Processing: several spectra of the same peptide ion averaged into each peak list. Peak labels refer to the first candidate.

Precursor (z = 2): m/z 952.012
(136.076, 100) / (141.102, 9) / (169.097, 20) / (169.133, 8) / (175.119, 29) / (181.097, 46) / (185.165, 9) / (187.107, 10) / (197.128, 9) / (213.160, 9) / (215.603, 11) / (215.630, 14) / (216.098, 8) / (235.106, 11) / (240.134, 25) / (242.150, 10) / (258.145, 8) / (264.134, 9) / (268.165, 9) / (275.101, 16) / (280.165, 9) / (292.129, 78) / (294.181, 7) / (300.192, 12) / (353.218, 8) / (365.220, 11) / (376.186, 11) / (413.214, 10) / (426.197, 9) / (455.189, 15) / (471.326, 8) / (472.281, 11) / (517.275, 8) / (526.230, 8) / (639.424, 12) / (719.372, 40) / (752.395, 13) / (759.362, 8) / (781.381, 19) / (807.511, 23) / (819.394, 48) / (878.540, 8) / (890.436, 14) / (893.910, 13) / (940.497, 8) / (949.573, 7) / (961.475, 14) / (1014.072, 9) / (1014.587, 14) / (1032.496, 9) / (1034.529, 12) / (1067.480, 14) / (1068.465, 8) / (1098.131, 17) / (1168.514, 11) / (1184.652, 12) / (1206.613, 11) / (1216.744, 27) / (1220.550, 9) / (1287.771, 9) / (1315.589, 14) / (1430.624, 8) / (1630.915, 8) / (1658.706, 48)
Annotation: 185.165 = a2 | 213.160 = b2 | 294.181 = y2 | 300.192 = a3 | 719.372 = y6 | 1184.652 = b12
Best match: LVDAGLKSESAIPAEQFK (60%)

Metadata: The sample analysed here came from Escherichia coli. These are HCD spectra.